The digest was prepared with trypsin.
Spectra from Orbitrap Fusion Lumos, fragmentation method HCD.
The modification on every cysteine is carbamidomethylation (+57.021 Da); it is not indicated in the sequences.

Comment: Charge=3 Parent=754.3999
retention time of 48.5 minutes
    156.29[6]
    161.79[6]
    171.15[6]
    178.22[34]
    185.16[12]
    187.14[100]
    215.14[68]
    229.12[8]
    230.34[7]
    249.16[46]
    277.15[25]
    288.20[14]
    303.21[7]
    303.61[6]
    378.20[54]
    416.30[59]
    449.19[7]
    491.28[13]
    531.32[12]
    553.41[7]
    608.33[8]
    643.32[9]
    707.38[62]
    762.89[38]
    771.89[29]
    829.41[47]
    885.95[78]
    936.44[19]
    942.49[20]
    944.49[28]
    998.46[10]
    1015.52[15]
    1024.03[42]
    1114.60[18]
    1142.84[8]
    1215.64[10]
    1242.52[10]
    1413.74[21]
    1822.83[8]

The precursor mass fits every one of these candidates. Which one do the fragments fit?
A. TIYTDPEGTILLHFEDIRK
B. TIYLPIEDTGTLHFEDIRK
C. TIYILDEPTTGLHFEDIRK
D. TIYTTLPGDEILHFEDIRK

TIYILDEPTTGLHFEDIRK (C). Matches among the b and y ions: 8 for A, 12 for B, 17 for C and 8 for D.

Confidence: 99%
Ions assigned:
303.21	y_2
416.30	y_3
531.32	y_4
944.49	y_7
1114.60	y_9
1215.64	y_10
608.33	y_10++
1413.74	y_12
707.38	y_12++
771.89	y_13++
829.41	y_14++
885.95	y_15++
942.49	y_16++
1024.03	y_17++
215.14	b_2
378.20	b_3
491.28	b_4
762.89	y_13-H2O++
1015.52	y_17-NH3++
187.14	a_2
229.12	internal LD
249.16	internal IY-CO
277.15	internal IY